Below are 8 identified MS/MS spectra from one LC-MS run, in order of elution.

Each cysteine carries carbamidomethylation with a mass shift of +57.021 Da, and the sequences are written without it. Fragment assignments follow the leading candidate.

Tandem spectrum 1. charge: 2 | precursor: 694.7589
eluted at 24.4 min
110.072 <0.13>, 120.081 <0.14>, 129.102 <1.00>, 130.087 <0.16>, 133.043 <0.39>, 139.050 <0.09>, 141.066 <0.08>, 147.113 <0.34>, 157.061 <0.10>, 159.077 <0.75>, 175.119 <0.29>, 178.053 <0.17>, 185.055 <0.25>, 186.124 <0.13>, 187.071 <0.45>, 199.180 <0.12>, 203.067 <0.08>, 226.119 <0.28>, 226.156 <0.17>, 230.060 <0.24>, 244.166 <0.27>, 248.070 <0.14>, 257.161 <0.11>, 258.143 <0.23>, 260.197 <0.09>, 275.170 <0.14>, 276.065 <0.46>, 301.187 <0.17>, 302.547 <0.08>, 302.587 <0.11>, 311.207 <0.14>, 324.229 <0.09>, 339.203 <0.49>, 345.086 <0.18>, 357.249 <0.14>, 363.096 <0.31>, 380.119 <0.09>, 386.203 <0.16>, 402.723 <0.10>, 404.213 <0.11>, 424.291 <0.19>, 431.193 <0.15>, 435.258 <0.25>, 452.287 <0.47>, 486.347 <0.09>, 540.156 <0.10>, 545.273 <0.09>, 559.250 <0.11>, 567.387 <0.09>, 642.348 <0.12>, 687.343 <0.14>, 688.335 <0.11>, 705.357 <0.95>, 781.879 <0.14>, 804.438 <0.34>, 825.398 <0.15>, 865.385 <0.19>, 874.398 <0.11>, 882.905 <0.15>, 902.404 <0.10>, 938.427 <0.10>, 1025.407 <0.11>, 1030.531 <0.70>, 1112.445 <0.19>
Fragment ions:
147.11 → y1 +K
275.17 → y2 +Q
404.21 → y3 +E
705.36 → y6 +PGF
865.39 → y7 +C
1025.41 → y8 +C
1112.45 → y9 +S
276.07 → b2 +CD
363.10 → b3 +S
129.10 → y1-18
130.09 → y1-17
257.16 → y2-18
258.14 → y2-17
386.20 → y3-18
687.34 → y6-18
688.34 → y6-17
345.09 → b3-18
133.04 → a1
248.07 → a2
431.19 → internal PGFE
559.25 → internal PGFEQ
120.08 → imm. F
Top candidate: CDSCCPGFEQK selected as M+1 - firm, 99%
Theoretical neutral mass: 1386.5003 Da
Share of listed intensity explained: 41%
Bond coverage: 7 of 10
Protein's organism: Tenebrio molitor
Measured neutral mass: 1387.503 Da (M+1 peak)
Residues whose order the peaks leave open: C1-D2, P6-F8

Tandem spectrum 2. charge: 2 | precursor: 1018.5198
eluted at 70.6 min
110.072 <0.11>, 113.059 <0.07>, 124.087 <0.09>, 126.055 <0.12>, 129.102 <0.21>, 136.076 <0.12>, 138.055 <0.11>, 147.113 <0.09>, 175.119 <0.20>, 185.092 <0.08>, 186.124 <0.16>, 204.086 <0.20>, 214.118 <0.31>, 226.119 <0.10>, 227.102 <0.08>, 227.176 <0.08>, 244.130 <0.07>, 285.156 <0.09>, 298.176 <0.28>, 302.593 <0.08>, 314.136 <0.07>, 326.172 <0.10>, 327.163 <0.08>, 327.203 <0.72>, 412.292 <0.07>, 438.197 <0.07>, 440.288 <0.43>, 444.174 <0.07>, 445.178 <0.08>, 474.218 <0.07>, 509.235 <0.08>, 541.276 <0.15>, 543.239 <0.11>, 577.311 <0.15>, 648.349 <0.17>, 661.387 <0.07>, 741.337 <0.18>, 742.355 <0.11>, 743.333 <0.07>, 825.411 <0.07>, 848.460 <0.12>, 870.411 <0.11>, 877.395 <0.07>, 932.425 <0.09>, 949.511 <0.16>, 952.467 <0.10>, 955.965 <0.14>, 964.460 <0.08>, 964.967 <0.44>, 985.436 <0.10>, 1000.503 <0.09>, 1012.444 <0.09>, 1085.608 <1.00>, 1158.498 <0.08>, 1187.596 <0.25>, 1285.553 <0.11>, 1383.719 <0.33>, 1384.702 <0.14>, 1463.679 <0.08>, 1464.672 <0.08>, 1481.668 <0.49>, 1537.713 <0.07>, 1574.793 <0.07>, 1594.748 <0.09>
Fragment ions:
147.11 → y1 +K
742.36 → y6
870.41 → y8 +GA
985.44 → y9 +D
1285.55 → y13
1481.67 → y15 +PV
741.34 → y15^2+
1594.75 → y16 +L
214.12 → b2 +NV
327.20 → b3 +I
440.29 → b4 +L
129.10 → y1-18
186.12 → a2
412.29 → a4
285.16 → internal VGAG
110.07 → imm. H
Top candidate: NVILLPVGAGDDGAHSQNEK selected as M+2 - good, 90%
Theoretical neutral mass: 2033.0178 Da
Share of listed intensity explained: 34%
Bond coverage: 9 of 19
Measured neutral mass: 2035.025 Da (M+2 peak)
Residues whose order the peaks leave open: N1-V2, P6-V7, G8-D11, G13-A14, H15-E19

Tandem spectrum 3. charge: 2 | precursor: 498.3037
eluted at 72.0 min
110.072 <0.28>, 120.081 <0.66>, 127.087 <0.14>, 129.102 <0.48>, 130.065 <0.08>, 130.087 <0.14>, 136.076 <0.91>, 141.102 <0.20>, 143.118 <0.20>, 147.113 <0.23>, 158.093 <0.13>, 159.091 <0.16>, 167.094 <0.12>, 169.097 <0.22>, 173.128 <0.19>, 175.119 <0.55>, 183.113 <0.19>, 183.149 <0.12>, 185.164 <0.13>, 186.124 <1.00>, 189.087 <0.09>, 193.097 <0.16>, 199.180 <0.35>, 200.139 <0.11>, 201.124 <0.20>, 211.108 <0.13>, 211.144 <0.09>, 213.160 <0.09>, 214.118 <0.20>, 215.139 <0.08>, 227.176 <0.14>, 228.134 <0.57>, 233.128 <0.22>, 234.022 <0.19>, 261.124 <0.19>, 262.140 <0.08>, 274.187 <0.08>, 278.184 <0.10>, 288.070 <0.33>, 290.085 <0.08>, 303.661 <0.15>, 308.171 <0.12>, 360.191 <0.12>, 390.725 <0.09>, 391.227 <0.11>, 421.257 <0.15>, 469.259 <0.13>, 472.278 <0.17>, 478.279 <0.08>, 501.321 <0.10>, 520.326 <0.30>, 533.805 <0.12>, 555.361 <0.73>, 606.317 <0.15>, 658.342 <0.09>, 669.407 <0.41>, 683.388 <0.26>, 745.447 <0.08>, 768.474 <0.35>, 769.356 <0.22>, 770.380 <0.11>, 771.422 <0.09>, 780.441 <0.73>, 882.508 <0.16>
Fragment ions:
175.12 → y1 +R
555.36 → y5
278.18 → y5^2+
669.41 → y6 +N
768.47 → y7 +V
882.51 → y8 +N
228.13 → b2 +LN
158.09 → y1-17
211.11 → b2-17
200.14 → a2
Top candidate: LNVNPLLGR - firm, 99%
Theoretical neutral mass: 994.5924 Da
Precursor error: +0.5 ppm
Share of listed intensity explained: 22%
Bond coverage: 5 of 8
Protein's organism: Tenebrio molitor
Measured neutral mass: 994.593 Da
Residues whose order the peaks leave open: P5-G8

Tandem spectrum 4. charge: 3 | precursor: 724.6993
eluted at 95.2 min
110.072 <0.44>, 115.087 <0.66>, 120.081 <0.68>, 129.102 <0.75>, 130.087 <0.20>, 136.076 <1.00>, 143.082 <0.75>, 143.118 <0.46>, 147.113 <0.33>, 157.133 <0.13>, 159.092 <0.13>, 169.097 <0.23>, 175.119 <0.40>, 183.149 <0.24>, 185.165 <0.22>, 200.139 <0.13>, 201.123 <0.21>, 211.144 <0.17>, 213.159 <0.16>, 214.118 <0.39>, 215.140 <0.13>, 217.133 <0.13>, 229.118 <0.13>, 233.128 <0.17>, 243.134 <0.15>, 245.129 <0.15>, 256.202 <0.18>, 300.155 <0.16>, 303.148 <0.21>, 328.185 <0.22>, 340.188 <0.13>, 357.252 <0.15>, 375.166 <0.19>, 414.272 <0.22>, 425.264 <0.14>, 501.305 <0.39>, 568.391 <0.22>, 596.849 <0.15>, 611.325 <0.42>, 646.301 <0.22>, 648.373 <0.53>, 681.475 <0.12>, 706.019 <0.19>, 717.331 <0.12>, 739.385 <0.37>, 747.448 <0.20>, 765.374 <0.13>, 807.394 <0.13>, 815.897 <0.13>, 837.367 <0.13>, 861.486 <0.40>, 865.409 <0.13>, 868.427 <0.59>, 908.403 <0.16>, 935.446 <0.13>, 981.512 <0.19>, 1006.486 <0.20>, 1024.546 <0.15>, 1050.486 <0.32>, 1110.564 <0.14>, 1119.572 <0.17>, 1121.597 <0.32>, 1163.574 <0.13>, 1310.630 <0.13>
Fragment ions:
147.11 → y1 +K
357.25 → y3 +PL
414.27 → y4 +G
501.31 → y5 +S
648.37 → y6 +F
747.45 → y7 +V
861.49 → y8 +N
1024.55 → y9 +Y
1121.60 → y10 +P
815.90 → y14^2+
143.08 → b2 +AA
214.12 → b3 +A
807.39 → b8
1050.49 → b10 +NE
129.10 → y1-18
130.09 → y1-17
1006.49 → y18-17^2+
115.09 → a2
183.15 → internal PL-28
201.12 → internal LD-28
211.14 → internal PL
229.12 → internal LD
300.16 → internal ALD
328.19 → internal LDV
375.17 → internal PYN
110.07 → imm. H
120.08 → imm. F
136.08 → imm. Y
Top candidate: AAALDVHENEPYNVFSGPLK selected as M+1 - firm, 99%
Theoretical neutral mass: 2170.0695 Da
Share of listed intensity explained: 58%
Bond coverage: 13 of 19
Protein's organism: Tenebrio molitor
Measured neutral mass: 2171.076 Da (M+1 peak)
Residues whose order the peaks leave open: L4-V6, H7-E8, N9-E10, P18-L19

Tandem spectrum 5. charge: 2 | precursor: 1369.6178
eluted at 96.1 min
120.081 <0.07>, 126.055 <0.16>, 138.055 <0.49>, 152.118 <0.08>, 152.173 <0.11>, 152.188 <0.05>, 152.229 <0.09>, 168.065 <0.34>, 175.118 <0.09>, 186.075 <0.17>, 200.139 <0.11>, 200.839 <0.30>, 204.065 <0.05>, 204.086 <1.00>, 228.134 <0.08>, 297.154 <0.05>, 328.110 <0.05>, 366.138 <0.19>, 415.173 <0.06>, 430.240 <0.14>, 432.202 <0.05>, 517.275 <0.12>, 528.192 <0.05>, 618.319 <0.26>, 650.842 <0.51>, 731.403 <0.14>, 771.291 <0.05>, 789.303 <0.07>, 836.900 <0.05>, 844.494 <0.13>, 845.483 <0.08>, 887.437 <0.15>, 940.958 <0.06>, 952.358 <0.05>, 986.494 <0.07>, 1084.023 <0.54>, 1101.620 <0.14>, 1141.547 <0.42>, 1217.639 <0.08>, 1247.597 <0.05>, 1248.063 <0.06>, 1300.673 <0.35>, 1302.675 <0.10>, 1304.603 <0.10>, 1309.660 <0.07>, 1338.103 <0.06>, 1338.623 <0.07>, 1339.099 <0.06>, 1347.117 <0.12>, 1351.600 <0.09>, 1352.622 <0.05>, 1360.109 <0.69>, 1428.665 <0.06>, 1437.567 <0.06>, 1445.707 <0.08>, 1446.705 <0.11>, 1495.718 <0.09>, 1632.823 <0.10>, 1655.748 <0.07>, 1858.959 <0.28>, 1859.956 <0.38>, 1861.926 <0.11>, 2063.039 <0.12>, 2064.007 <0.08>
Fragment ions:
175.12 → y1 +R
432.20 → y3 +PC
887.44 → y8
986.49 → y9 +V
1300.67 → y12 +GTR
650.84 → y12^2+
836.90 → y15^2+ +CPD
1084.02 → y19^2+
1141.55 → y20^2+ +D
1247.60 → y22^2+ +PD
1304.60 → y23^2+ +N
789.30 → b7
952.36 → b8 +Y
1437.57 → b12
415.17 → y3-17
1495.72 → y14-17
1655.75 → y15-17
771.29 → b7-18
1360.11 → parent-18^2+
120.08 → imm. F
Top candidate: ENPDDFAYLCPDGTRVPVTGTPCR selected as M+1 - firm, 99%
Theoretical neutral mass: 2736.2272 Da
Share of listed intensity explained: 36%
Bond coverage: 12 of 23
Protein's organism: Tenebrio molitor
Measured neutral mass: 2737.221 Da (M+1 peak)
Residues whose order the peaks leave open: P3-D4, F6-A7, C10-D12, G13-R15, P17-T21, P22-C23

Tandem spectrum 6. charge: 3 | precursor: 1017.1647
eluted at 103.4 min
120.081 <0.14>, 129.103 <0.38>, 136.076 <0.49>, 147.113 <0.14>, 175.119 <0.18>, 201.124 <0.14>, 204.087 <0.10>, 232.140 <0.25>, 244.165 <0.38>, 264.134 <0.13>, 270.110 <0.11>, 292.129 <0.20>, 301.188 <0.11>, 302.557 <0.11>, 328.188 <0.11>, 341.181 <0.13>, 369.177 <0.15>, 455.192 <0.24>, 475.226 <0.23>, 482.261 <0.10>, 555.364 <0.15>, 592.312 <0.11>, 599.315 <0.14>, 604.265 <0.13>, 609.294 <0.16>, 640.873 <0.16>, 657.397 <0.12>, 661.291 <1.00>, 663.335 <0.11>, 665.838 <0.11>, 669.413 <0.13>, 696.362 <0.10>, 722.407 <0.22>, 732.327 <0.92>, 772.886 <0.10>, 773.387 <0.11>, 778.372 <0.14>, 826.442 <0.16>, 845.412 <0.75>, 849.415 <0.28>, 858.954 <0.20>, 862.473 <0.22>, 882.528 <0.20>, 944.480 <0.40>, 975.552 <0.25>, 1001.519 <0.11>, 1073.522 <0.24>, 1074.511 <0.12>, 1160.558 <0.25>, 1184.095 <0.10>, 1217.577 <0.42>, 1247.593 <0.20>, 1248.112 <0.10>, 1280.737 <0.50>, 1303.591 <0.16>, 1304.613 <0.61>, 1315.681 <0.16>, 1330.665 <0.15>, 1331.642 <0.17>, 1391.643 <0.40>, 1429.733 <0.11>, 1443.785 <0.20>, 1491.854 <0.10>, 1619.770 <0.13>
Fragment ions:
175.12 → y1 +R
232.14 → y2 +G
475.23 → y4 +NE
604.27 → y5 +E
661.29 → y6 +G
732.33 → y7 +A
845.41 → y8 +I
944.48 → y9 +V
1073.52 → y10 +E
1160.56 → y11 +S
1247.59 → y12 +S
1304.61 → y13 +G
1391.64 → y14 +S
592.31 → b6
778.37 → b8 +AD
849.42 → b9 +A
1217.58 → b13
609.29 → b13^2+
1330.67 → b14 +I
665.84 → b14^2+
1429.73 → b15 +V
772.89 → b16^2+ +D
201.12 → internal LS
270.11 → internal PDG
328.19 → internal IVD
369.18 → internal PDGV
482.26 → internal PDGVI
136.08 → imm. Y
773.39 → b16^2+ M+1
Top candidate: GKGSVYADAPDGVIVDLSGSSEVIAGENEGR selected as M+1 - firm, 99%
Theoretical neutral mass: 3047.4684 Da
Share of listed intensity explained: 58%
Bond coverage: 20 of 30
Protein's organism: Tenebrio molitor
Measured neutral mass: 3048.472 Da (M+1 peak)
Residues whose order the peaks leave open: G1-Y6, A7-D8, P10-V13, N28-E29

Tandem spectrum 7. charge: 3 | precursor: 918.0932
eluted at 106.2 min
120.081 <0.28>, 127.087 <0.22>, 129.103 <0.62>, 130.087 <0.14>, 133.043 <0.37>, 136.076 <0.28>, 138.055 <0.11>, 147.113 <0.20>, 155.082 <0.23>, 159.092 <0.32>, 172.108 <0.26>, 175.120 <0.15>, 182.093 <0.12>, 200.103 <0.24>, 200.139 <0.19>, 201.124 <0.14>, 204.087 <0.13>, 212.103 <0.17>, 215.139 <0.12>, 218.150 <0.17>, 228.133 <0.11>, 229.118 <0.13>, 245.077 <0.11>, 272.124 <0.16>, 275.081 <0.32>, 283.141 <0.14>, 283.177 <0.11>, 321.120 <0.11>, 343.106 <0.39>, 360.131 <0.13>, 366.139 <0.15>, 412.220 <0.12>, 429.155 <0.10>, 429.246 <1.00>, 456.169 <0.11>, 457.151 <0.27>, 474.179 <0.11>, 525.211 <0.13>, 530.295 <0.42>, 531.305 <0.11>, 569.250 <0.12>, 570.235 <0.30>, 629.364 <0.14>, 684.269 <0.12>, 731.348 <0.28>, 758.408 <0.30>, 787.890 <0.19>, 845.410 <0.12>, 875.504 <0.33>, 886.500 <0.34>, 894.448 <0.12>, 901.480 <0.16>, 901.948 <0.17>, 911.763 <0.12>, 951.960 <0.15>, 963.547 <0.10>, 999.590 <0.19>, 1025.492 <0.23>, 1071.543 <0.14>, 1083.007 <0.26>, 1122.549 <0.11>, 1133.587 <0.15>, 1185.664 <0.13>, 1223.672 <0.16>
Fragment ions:
147.11 → y1 +K
218.15 → y2 +A
429.25 → y4 +PN
530.30 → y5 +T
629.36 → y6 +V
758.41 → y7 +E
886.50 → y8 +K
999.59 → y9 +L
1185.66 → y10 +W
894.45 → y15^2+
951.96 → y16^2+ +D
1025.49 → y17^2+ +F
1083.01 → y18^2+ +D
200.10 → b2 +QA
360.13 → b3 +C
474.18 → b4 +N
129.10 → y1-18
130.09 → y1-17
200.14 → y2-18
201.12 → y2-17
412.22 → y4-17
182.09 → b2-18
343.11 → b3-17
456.17 → b4-18
457.15 → b4-17
569.25 → b5-18
570.24 → b5-17
172.11 → a2
911.76 → parent-18^3+
212.10 → internal PN
228.13 → internal NI
229.12 → internal ID
245.08 → internal DE
275.08 → internal CN
283.14 → internal PNA
120.08 → imm. F
133.04 → imm. C(cam)
159.09 → imm. W
Top candidate: QACNIDFDEQTDEWLKEVTPNAK selected as M+1 - firm, 99%
Theoretical neutral mass: 2750.2494 Da
Share of listed intensity explained: 69%
Bond coverage: 16 of 22
Protein's organism: Tenebrio molitor
Measured neutral mass: 2751.258 Da (M+1 peak)
Residues whose order the peaks leave open: Q1-A2, E9-E13, P20-N21

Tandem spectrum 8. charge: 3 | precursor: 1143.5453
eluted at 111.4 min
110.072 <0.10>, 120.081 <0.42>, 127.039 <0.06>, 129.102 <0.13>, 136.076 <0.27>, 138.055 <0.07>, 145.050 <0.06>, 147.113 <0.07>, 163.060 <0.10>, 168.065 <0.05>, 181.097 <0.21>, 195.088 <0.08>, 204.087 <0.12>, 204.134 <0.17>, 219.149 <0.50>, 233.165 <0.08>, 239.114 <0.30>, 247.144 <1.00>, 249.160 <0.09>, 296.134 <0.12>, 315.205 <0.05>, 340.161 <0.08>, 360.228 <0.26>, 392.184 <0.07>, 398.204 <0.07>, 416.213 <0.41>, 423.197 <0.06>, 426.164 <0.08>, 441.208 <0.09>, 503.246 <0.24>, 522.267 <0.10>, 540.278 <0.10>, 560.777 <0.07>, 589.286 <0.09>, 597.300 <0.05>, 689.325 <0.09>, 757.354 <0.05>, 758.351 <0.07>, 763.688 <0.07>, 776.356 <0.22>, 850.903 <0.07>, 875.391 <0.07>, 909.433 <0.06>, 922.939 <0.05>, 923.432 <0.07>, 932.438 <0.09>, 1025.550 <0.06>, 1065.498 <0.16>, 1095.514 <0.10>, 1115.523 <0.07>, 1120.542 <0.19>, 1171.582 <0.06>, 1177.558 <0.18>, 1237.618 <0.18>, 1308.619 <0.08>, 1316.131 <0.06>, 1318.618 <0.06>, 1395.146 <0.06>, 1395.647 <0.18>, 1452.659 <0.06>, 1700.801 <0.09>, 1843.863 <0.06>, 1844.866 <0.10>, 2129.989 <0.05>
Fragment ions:
147.11 → y1 +K
204.13 → y2 +G
416.21 → y4 +PD
503.25 → y5 +S
689.33 → y6 +W
776.36 → y7 +S
932.44 → y9 +GV
1095.51 → y10 +Y
1308.62 → y13 +GGV
1395.65 → y14 +S
1700.80 → y17 +PAH
850.90 → y17^2+
1844.87 → y19 +GS
922.94 → y19^2+
2129.99 → y22 +GEV
1065.50 → y22^2+
1171.58 → y24^2+ +LV
1316.13 → y27^2+ +SSD
1395.15 → y29^2+ +GT
1452.66 → y30^2+ +D
247.14 → b2 +VF
360.23 → b3 +I
129.10 → y1-18
398.20 → y4-18
758.35 → y7-18
1177.56 → y11-17
589.29 → y11-17^2+
219.15 → a2
296.13 → internal AHS
392.18 → internal IYD
110.07 → imm. H
120.08 → imm. F
136.08 → imm. Y
923.43 → y19^2+ M+1
Top candidate: VFIYDGTSSDLVGEVGSPAHSGGVYGVSWSPDGK selected as M+2 - firm, 99%
Theoretical neutral mass: 3425.6052 Da
Share of listed intensity explained: 67%
Bond coverage: 19 of 33
Protein's organism: Tenebrio molitor
Measured neutral mass: 3427.614 Da (M+2 peak)
Residues whose order the peaks leave open: V1-F2, G6-T7, S8-D10, L11-V12, G13-V15, G16-S17, P18-H20, G22-V24, G26-V27, P31-D32

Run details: organism=Tenebrio molitor. Experimental condition: material: ovary; time: 1 days post-eclosion. Cleaved with trypsin. Measured on Q Exactive HF (HCD).